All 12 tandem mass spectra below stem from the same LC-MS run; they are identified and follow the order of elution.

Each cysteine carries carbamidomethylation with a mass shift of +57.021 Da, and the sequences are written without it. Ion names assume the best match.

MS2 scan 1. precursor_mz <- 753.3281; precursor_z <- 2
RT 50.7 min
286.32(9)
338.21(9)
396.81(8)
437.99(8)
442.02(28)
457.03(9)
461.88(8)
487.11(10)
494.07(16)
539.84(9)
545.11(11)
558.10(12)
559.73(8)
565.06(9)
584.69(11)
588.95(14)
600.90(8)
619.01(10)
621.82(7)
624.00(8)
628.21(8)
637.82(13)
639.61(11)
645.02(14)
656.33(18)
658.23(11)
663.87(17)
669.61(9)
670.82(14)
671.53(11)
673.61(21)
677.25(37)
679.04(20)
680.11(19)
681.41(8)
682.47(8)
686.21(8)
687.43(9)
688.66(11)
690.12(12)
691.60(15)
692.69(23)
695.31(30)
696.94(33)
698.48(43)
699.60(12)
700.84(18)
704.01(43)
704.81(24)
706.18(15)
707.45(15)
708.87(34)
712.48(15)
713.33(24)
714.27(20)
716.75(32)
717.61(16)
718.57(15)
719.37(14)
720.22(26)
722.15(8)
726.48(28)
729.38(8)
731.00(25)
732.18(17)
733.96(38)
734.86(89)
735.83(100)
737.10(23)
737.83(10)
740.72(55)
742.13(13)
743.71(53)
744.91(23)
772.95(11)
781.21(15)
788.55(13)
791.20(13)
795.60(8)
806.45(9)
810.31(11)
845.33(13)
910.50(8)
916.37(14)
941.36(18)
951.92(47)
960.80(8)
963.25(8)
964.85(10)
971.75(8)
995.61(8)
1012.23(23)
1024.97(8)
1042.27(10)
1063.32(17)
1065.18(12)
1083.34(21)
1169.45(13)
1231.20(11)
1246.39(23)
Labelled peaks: y2 (338.21); y7 (781.21); y9 (1012.23); y10 (1083.34); y11 (1246.39); y12^2 (704.01); b4 (494.07); b5 or y5 (565.06); y8 or b8 (941.36)
Likeliest peptide: VCYAACTDGAVYR
Certainty: good
Stretches of unproven order: A5-C6, T7-V11, Y12-R13

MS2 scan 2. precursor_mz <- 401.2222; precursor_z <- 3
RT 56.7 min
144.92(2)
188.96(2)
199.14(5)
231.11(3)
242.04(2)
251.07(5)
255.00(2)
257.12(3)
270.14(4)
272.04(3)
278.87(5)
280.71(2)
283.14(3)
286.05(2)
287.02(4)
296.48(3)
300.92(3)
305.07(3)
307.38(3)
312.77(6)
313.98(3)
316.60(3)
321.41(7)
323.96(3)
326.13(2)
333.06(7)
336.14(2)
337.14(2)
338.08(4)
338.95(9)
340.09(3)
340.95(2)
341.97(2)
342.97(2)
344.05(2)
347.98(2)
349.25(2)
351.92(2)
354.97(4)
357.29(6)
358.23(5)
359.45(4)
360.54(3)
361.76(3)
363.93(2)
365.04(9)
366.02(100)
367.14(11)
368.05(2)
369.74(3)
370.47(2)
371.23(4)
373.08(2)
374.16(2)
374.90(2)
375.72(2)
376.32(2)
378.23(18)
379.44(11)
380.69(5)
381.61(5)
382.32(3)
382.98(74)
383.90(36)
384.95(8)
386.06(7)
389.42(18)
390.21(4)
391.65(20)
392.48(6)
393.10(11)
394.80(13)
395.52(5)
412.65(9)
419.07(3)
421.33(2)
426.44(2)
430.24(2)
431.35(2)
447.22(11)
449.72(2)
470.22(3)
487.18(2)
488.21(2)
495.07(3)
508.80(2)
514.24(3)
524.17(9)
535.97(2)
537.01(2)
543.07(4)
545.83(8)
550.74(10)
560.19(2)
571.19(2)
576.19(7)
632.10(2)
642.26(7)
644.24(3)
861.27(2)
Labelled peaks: y3 (333.06); y4 (447.22); b3 (272.04); b4 (371.23); b5 (470.22); b7 (642.26); b8^2 (378.23)
Likeliest peptide: VGDVVTALNGTR
Certainty: good
Stretches of unproven order: V1-D3, T6-A7, G10-R12

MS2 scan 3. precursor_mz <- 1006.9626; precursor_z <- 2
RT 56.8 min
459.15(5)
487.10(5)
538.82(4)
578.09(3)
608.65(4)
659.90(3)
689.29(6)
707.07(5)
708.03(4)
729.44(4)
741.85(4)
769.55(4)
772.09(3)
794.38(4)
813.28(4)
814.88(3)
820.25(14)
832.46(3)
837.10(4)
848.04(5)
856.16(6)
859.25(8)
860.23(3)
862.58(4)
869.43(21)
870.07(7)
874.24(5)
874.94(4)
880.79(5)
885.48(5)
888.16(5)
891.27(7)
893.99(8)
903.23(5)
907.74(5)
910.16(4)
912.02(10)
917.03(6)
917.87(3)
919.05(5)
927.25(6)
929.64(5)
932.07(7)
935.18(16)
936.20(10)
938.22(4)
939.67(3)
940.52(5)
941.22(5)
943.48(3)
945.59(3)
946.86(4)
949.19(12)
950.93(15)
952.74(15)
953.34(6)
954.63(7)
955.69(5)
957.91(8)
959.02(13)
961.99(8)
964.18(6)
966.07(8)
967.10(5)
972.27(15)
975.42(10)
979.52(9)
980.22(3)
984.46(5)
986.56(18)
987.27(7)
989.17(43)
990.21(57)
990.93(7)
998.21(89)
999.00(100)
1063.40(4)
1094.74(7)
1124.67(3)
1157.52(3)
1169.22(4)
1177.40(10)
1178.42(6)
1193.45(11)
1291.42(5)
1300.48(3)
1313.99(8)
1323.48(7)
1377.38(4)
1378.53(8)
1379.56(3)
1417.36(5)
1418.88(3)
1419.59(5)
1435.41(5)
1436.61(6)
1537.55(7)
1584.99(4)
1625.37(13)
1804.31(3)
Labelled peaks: y4 (578.09); y6 (820.25); y7 (935.18); y8 (1063.40); y9 (1177.40); y12 (1537.55); y14^2 (869.43); b10 (1193.45); b4-NH3 (459.15); p-H2O^2 (998.21); y7 isotope (936.20); y9 isotope (1178.42)
Likeliest peptide: QFISCSINKDIEENCR
Certainty: firm
Stretches of unproven order: Q1-F2, I3-S4, C5-I7, I11-E12, E13-R16

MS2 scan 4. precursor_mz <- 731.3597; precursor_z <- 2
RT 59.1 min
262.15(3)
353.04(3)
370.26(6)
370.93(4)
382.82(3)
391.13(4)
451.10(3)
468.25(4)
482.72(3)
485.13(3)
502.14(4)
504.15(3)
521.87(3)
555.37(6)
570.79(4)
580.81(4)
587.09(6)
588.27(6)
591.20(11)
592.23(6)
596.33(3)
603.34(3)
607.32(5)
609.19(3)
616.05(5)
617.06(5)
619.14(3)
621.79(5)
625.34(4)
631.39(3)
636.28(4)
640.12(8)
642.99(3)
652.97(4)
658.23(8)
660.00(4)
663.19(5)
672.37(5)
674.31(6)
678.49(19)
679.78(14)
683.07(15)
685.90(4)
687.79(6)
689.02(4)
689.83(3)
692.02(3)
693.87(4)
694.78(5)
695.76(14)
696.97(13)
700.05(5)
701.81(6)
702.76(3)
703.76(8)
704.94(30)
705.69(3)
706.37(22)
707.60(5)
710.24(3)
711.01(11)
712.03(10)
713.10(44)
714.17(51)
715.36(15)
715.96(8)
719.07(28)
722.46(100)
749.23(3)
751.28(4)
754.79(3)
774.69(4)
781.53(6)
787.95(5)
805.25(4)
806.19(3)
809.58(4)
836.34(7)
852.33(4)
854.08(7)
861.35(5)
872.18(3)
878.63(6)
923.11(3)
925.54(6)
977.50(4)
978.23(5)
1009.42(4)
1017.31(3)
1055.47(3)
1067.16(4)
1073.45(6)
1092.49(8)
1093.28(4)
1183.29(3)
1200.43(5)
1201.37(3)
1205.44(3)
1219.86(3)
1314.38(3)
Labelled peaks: y2 (262.15); y3 (391.13); y4 (504.15); y5 (591.20); y9 (977.50); y10 (1092.49); b3 (370.26); b4 (485.13); b11 (1200.43); b4-NH3 (468.25); b6-NH3 (640.12); p-H2O^2 (722.46); b11 isotope (1201.37)
Likeliest peptide: QQLDGDTLSLESR
Certainty: firm
Stretches of unproven order: Q1-L3, G5-L8, S12-R13

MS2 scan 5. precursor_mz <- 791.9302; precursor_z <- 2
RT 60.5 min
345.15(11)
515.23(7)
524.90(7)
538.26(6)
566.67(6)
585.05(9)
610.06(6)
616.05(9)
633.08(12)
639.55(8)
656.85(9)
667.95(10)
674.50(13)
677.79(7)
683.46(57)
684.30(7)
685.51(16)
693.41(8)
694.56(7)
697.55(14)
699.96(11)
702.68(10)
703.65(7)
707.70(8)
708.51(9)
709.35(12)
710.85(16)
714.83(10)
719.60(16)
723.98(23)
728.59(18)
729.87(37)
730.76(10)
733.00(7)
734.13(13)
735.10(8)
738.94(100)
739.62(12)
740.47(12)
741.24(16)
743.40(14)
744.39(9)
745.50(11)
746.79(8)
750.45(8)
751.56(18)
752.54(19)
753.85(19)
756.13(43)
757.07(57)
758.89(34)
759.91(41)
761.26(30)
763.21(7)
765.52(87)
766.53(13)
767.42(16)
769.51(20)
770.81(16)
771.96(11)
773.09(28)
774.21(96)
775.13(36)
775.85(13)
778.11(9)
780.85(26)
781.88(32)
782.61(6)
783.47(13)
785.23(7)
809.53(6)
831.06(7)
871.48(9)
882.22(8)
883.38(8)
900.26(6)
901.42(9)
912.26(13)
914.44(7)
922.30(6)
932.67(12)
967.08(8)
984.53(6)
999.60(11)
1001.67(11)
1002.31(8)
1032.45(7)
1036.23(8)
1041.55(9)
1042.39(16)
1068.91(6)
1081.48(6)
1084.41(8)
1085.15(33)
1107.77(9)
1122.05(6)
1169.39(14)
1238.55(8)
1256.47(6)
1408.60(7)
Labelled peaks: y3 (345.15); y5 (515.23); y7 (683.46); y10 (1041.55); y11 (1169.39); y13^2 (685.51); b8 (900.26); b14 (1408.60); y8-NH3 (767.42); b8-NH3 (883.38); y7 isotope (684.30)
Likeliest peptide: VNLSQEQTPAGLVAR
Certainty: good
Stretches of unproven order: V1-N2, L3-S4, E6-T8, P9-A10, G11-L12, V13-A14

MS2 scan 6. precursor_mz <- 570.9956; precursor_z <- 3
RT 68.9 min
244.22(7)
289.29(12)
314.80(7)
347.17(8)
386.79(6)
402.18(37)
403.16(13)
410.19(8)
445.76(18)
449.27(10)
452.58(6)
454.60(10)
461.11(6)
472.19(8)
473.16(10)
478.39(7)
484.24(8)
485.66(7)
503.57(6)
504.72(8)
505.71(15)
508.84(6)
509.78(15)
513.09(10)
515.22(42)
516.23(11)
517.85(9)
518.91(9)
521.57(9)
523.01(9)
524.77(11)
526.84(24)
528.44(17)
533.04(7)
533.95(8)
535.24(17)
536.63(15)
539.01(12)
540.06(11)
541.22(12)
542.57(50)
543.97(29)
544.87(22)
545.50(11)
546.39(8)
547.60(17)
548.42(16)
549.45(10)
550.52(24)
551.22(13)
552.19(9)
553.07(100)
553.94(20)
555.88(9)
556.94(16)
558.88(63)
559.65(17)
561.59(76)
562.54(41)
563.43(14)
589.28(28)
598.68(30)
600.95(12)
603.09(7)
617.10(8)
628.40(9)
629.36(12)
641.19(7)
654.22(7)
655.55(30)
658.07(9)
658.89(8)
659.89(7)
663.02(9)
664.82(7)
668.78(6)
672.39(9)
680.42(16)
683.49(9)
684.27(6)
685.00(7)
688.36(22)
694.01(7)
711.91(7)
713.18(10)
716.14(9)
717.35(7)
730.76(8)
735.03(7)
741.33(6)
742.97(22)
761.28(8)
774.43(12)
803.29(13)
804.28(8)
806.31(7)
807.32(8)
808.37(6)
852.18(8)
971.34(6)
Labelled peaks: y2 (289.29); y3 (402.18); y4 (515.22); y5 (628.40); y5^2 (314.80); y12^2 (742.97); b8^2 (485.66); b9^2 (542.57); b10^2 (598.68); b11^2 (655.55); b12^2 (711.91); y3 isotope (403.16); y4 isotope (516.23)
Likeliest peptide: LLNNEEKELILLNR
Certainty: firm
Stretches of unproven order: N3-E8, N13-R14

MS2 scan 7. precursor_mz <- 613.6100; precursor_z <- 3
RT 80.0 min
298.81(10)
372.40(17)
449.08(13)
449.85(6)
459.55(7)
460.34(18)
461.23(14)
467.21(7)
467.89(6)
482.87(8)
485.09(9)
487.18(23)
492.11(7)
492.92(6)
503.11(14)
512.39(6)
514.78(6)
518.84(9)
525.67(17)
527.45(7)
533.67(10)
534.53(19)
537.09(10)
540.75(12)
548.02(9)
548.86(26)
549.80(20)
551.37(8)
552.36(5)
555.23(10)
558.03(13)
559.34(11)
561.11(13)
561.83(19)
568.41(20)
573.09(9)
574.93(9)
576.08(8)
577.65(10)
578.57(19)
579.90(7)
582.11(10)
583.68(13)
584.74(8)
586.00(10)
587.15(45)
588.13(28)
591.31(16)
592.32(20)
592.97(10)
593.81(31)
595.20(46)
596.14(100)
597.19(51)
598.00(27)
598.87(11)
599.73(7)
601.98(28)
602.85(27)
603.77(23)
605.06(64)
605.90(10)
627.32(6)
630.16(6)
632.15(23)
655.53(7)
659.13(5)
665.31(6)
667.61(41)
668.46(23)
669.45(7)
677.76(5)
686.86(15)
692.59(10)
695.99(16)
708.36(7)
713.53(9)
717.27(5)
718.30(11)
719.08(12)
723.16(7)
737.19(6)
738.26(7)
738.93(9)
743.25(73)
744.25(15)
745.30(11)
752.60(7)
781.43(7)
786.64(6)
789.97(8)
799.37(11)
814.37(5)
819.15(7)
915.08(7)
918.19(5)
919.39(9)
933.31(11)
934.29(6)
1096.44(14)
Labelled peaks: y3 (449.08); y4 (596.14); y4^2 (298.81); y5 (743.25); y5^2 (372.40); y10^2 (667.61); y11^2 (717.27); b8 (933.31); b8^2 (467.21); b9 (1096.44); b9^2 (548.86); b11^2 (695.99); b4-H2O (487.18); y4 isotope (597.19); y5 isotope (744.25); b8 isotope (934.29)
Likeliest peptide: ELYVAENNYFFCNR
Certainty: firm
Stretches of unproven order: E1-Y3, A5-N8, C12-R14

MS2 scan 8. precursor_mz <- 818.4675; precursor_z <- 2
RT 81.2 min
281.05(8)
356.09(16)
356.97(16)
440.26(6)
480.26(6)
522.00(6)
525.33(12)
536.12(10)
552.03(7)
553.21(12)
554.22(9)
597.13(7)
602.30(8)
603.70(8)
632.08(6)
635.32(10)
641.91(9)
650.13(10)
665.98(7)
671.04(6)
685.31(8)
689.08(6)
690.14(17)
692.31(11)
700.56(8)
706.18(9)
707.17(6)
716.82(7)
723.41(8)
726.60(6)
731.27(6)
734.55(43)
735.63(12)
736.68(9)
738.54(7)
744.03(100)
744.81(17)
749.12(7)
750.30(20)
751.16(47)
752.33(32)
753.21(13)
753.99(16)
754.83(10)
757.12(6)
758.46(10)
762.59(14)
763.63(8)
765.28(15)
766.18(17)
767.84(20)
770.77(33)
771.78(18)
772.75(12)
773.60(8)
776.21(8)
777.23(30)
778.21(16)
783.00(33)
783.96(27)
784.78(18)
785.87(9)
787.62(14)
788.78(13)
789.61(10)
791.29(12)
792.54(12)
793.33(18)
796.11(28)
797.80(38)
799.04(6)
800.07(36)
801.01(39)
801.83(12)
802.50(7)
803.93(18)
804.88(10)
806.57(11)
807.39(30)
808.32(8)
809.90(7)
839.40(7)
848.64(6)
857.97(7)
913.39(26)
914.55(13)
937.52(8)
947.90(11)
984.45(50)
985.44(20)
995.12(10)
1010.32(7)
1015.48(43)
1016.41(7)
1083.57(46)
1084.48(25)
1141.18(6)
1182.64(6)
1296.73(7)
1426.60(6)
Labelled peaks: y6 (602.30); y9 (913.39); y10 (984.45); y11 (1083.57); y12 (1182.64); y13 (1296.73); b5 (553.21); b7 (723.41); b5-NH3 (536.12); b6-NH3 (635.32); b7-NH3 (706.18); a5 (525.33); y9 isotope (914.55); y10 isotope (985.44); y11 isotope (1084.48)
Likeliest peptide: LPENVVAVPDLVTAAK
Certainty: good
Stretches of unproven order: L1-E3, V8-D10, L11-K16

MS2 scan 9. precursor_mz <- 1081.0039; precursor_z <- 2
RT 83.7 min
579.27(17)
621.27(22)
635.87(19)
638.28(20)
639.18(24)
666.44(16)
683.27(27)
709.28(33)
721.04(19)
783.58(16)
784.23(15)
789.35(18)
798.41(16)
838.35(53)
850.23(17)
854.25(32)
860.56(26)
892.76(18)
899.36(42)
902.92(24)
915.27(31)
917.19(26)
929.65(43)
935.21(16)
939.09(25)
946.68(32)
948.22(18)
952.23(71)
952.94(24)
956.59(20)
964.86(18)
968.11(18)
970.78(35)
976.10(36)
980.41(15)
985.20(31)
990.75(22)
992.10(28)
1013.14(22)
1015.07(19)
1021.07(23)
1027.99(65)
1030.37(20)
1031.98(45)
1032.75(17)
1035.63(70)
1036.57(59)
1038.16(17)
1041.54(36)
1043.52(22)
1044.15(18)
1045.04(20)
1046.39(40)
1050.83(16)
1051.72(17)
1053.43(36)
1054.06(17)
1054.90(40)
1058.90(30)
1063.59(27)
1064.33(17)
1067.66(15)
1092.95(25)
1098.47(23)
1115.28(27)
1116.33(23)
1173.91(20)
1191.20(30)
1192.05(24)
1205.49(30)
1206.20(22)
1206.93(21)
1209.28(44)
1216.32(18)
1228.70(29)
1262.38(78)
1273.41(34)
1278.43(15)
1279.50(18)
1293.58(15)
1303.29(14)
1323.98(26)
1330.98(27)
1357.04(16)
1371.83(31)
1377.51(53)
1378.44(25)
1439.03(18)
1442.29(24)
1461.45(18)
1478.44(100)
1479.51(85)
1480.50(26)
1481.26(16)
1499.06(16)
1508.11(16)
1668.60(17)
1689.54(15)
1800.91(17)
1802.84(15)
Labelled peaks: y5 (638.28); y6 (709.28); y7 (838.35); y8 (952.23); y9 (1115.28); y10 (1262.38); y11 (1377.51); y12 (1478.44); y13^2 (789.35); y16^2 (968.11); b6 (683.27); b7 (784.23); b8 (899.36); b9 (1046.39); b10 (1209.28); y5-NH3 (621.27); y8-NH3 (935.21); b14-H2O (1668.60); y9 isotope (1116.33); y11 isotope (1378.44); y12 isotope (1479.51)
Likeliest peptide: LLDNQVTDFYNEAYDNVK
Certainty: firm
Stretches of unproven order: D3-Q5, Y14-K18

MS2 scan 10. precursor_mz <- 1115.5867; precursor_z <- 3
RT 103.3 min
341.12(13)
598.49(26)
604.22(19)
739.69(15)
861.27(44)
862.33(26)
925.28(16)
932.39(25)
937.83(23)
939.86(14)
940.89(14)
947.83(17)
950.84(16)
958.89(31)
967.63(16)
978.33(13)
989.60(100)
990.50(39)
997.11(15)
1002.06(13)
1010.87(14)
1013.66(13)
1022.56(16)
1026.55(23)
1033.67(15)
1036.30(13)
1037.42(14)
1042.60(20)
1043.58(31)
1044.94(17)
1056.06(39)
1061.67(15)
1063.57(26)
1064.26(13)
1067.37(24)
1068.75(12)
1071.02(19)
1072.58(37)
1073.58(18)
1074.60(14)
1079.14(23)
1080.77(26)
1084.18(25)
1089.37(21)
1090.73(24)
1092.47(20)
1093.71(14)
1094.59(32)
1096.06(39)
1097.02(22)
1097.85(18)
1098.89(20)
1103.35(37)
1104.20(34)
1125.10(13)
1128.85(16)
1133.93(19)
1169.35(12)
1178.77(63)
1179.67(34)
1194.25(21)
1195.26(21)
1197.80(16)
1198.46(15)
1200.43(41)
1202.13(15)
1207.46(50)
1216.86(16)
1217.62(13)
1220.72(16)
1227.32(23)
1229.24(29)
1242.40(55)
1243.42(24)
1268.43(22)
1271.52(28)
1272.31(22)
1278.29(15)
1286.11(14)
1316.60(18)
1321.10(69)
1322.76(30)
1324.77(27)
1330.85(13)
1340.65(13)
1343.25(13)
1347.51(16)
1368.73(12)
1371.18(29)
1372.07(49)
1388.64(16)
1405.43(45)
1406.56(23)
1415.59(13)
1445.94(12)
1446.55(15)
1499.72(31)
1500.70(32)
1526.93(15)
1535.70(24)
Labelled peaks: y6 (604.22); y9 (861.27); y10 (932.39); y11 (989.60); y26^2 (1388.64); b11 (1094.59); b19^2 (1072.58); b21^2 (1178.77); b22^2 (1207.46); b24^2 (1271.52); b25^2 (1321.10); b26^2 (1371.18); b29^2 (1499.72); b30^2 (1535.70); y9 isotope (862.33); y11 isotope (990.50)
Likeliest peptide: GSVIVLEPSPDHYYQPLFTLVGAGVTSVAATR
Certainty: good
Stretches of unproven order: G1-L6, E7-D11, H12-T19, L20-V21, S27-A29, T31-R32

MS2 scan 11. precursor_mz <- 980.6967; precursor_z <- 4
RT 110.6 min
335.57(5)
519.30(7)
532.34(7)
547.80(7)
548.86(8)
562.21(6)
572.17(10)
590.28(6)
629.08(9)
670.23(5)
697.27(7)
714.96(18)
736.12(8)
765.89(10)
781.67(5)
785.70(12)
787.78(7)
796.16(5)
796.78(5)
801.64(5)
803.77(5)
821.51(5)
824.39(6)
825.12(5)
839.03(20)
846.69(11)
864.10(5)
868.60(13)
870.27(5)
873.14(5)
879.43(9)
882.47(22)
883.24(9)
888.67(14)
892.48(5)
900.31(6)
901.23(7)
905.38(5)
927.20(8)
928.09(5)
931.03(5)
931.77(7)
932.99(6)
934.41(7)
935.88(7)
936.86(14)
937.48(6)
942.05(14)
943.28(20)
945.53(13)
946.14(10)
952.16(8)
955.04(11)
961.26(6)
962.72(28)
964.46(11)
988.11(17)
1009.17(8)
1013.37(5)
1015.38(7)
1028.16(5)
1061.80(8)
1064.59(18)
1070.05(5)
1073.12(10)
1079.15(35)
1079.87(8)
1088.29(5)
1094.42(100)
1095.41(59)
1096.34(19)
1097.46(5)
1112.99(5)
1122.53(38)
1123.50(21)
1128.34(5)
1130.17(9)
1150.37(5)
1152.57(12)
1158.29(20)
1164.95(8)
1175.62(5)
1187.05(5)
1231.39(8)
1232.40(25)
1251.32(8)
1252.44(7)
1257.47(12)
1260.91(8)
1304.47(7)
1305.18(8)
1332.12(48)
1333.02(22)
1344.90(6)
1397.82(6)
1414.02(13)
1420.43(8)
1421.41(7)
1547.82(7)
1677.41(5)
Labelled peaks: y6 (670.23); y8 (882.47); y10 (1094.42); y10^2 (547.80); y11 (1257.47); y16^2 (945.53); y19^2 (1079.15); y20^2 (1122.53); y22^2 (1251.32); b4 (519.30); b5 (590.28); b9 (1175.62); b10 (1304.47); b13^2 (839.03); b19^2 (1130.17); b22^2 (1332.12); b23^2 (1414.02); b5-H2O (572.17); b18-H2O^2 (1064.59); y10 isotope (1095.41)
Likeliest peptide: EYLLACDFYEDQESPVADLLQYYPDPDPEISPK
Certainty: good
Stretches of unproven order: E1-L4, C6-Y9, Q12-E13, P15-A17, D18-L19, L20-Y22, P24-D25, P26-D27, P28-K33

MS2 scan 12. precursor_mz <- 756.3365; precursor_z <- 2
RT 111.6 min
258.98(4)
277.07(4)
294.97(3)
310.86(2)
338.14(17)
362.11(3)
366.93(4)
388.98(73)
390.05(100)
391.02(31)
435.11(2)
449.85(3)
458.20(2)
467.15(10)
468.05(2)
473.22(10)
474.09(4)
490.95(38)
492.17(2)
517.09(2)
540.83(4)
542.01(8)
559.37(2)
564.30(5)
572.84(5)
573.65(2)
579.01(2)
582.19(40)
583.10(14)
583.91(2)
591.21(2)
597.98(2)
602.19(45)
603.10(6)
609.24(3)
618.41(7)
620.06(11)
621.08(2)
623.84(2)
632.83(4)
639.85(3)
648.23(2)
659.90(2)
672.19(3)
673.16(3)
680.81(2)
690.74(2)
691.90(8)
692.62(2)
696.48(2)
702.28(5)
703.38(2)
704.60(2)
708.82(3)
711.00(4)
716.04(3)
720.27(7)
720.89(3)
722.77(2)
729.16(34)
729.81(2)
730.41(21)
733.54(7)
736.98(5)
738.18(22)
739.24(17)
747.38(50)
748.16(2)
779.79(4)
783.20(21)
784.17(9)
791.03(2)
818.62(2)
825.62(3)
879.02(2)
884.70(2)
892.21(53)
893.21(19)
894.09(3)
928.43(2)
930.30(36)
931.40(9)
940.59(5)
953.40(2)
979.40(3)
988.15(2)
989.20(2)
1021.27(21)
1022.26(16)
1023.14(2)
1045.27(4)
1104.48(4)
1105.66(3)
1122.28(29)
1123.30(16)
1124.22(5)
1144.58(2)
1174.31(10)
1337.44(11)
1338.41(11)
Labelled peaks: y2 (338.14); y3 (467.15); y4 (582.19); y5 (729.16); y6 (892.21); y7 (1021.27); y8 (1122.28); b2 (277.07); b3 (390.05); b4 (490.95); b5 (620.06); b6 (783.20); b7 (930.30); b8 (1045.27); b9 (1174.31); b10 (1337.44); b2-H2O (258.98); b4-H2O (473.22); b5-H2O (602.19); a3 (362.11); p-H2O^2 (747.38); b3 isotope (391.02); y3 isotope (468.05); y4 isotope (583.10); b5-H2O isotope (603.10); b5 isotope (621.08); b6 isotope (784.17); y6 isotope (893.21); b7 isotope (931.40); y7 isotope (1022.26); y8 isotope (1123.30); b10 isotope (1338.41)
Likeliest peptide: [Acetyl]-SFLTEYFDEYR
Certainty: firm
Stretches of unproven order: S1-F2

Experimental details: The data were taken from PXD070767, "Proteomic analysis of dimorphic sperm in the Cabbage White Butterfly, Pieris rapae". organism=Pieris rapae rapae. Sperm from ejaculatory duct separated by panning in PBS with protease inhibitor, pelleted; tryptic peptides on 50 cm PepMap C18, 240 min gradient, Orbitrap Fusion Lumos DDA positive mode, CID MS2; label-free quantification in Proteome Discoverer 2.4. Enzyme used for proteolysis: trypsin. Mass spectrometer Orbitrap Fusion Lumos, fragmentation CID. The fragment scans are low resolution (about ±0.5 m/z).